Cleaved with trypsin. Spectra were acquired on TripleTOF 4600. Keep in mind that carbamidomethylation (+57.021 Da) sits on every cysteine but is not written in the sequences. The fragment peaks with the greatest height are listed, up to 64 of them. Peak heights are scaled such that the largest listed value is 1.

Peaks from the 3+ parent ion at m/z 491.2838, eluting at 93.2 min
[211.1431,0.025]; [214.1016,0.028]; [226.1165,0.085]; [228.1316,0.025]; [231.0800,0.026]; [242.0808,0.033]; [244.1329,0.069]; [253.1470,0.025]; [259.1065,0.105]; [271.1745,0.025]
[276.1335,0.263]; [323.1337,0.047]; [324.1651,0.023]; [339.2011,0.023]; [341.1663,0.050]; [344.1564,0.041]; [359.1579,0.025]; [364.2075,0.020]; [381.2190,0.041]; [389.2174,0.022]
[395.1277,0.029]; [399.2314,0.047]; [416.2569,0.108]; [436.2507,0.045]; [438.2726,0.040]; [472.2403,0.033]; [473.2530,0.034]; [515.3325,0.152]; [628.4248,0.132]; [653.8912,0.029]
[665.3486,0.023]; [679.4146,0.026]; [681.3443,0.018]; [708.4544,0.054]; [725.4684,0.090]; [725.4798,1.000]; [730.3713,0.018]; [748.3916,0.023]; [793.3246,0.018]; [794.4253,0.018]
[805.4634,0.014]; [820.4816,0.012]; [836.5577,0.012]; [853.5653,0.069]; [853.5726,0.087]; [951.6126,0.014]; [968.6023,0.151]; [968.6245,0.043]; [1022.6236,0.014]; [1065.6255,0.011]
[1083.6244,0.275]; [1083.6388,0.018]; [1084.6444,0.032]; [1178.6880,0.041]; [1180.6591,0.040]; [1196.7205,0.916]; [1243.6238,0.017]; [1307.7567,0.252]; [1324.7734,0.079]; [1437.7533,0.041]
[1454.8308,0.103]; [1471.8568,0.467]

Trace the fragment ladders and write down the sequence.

The 3+ precursor at m/z 491.2838 corresponds to a neutral mass of 1470.830 Da.

For the y series, read from the C-terminus and start from water plus a proton (19.018):
y 416.2569: +397.2391 = a gap that this step does not resolve
y 515.3325: +99.0756 = V
y 628.4248: +113.0923 = L/I
y 725.4684: +97.0436 = P
y 853.5653: +128.0969 = K
y 968.6023: +115.0370 = D
y 1083.6244: +115.0221 = D
y 1196.7205: +113.0961 = L/I
y 1324.7734: +128.0529 = Q
Final y -> MH+: 147.06 = F

b ions read from the N-terminal end; the starting point is a proton (1.007):
b2 276.1335: +275.1262 = a gap, perhaps F + Q, or K + M(+15.99)
b3 389.2174: +113.0839 = L/I

Together the steps give FQLDDKPLV{397.2391}, with each open stretch written as its mass. L = Leu or Ile.

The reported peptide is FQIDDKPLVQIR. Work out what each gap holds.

397.2391 = QIR (calculated 397.244)
Whole peptide: calculated 1470.819 Da, measured 1470.830.

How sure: very strong
Labelled peaks: 211.14 (int. PL), 259.11 (b2-NH3), 271.17 (y2-NH3), 276.13 (b2), 359.16 (int. DDK), 389.22 (b3), 399.23 (y3-NH3), 416.26 (y3), 438.27 (int. PLVQ), 472.24 (int. IDDK), 515.33 (y4), 628.42 (y5), 708.45 (y6-NH3), 725.47 (y6), 853.57 (y7), 968.60 (y8), 1065.63 (y9-H2O), 1083.62 (y9), 1178.69 (y10-H2O), 1196.72 (y10), 1307.76 (y11-NH3), 1324.77 (y11)